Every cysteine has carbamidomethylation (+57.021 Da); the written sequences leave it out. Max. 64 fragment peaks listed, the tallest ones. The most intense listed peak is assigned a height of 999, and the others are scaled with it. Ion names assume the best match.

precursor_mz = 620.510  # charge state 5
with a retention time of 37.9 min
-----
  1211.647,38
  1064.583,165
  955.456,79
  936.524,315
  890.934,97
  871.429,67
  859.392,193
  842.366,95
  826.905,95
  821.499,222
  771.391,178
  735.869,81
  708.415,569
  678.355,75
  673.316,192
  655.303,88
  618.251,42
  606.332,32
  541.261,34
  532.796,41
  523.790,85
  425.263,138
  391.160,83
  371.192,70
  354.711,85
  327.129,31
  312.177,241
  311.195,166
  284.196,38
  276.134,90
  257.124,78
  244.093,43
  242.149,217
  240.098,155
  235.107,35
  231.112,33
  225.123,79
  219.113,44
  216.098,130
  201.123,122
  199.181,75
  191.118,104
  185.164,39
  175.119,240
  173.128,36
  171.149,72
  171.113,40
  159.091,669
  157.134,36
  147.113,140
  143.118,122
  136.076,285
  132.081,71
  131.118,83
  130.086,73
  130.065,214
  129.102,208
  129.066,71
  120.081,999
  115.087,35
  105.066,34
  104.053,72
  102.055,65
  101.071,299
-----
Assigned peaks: 175.119 y1 +R | 312.177 y2 +H | 425.263 y3 +I | 311.195 y5++ +PV | 708.415 y6 +S | 354.711 y6++ | 821.499 y7 +L | 936.524 y8 +D | 1064.583 y9 +Q | 532.796 y9++ | 1211.647 y10 +F | 606.332 y10++ | 678.355 y12++ +GS | 735.869 y13++ +D | 771.391 y14++ +A | 242.149 b2 +LQ | 371.192 b3 +E | 673.316 b6 +TSN | 859.392 b7 +W | 523.790 y9-H2O++ | 826.905 y15-H2O++ | 890.934 y16-H2O++ | 225.123 b2-NH3 | 541.261 b5-H2O | 655.303 b6-H2O | 842.366 b7-NH3 | 955.456 b8-NH3 | 173.128 int. LS-CO | 201.123 int. LS | 216.098 int. SQ | 235.107 int. SF | 244.093 int. QD | 257.124 int. QQ | 276.134 int. FQ | 391.160 int. FQD | 101.071 Q immonium | 102.055 E immonium | 120.081 F immonium | 159.091 W immonium
Possible identities: {"LQETSNWLLSQQQ[+0.9840]ADGSFQDLSPVIHR": "less likely", "LQETSNWLLSQQ[+0.9840]QADGSFQDLSPVIHR": "less likely", "LQETSNWLLSQ[+0.9840]QQADGSFQDLSPVIHR": "less likely", "LQETSNWLLSQQQADGSFQDLSPVIHR at M+1": "less likely"}
Species: Homo sapiens; Measured neutral mass: 3097.514 Da

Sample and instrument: Sample from Homo sapiens. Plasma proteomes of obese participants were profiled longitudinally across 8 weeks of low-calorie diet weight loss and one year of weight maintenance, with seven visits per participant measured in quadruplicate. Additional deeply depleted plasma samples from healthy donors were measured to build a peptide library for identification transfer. Sample details: material: blood plasma; clinical group: obesity; extract: undepleted plasma digest. Peptides were produced with trypsin as the protease. These are HCD spectra.